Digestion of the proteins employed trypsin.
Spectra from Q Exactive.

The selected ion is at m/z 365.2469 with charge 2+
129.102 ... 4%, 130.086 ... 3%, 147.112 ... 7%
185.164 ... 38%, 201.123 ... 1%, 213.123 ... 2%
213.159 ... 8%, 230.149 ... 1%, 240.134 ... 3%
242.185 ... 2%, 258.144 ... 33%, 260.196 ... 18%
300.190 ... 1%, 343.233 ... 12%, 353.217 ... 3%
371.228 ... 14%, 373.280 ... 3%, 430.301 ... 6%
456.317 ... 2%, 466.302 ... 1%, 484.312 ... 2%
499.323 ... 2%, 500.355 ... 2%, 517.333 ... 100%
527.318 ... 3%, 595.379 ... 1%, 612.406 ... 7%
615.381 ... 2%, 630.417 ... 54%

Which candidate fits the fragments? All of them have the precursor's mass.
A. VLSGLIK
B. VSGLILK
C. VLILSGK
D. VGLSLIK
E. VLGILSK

A
Matching b and y ions: 8 for A, 4 for B, 4 for C, 4 for D and 4 for E.

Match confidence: 99%
Fragment annotation: 129.102: y1-H2O; 130.086: y1-NH3; 147.112: y1; 185.164: a2; 201.123: internal LS; 213.159: b2; 240.134: internal LSG-H2O; 242.185: y2-H2O; 258.144: internal LSG; 260.196: y2; 300.190: b3; 371.228: internal LSGL; 373.280: y3; 430.301: y4; 499.323: y5-H2O; 517.333: y5; 612.406: y6-H2O; 630.417: y6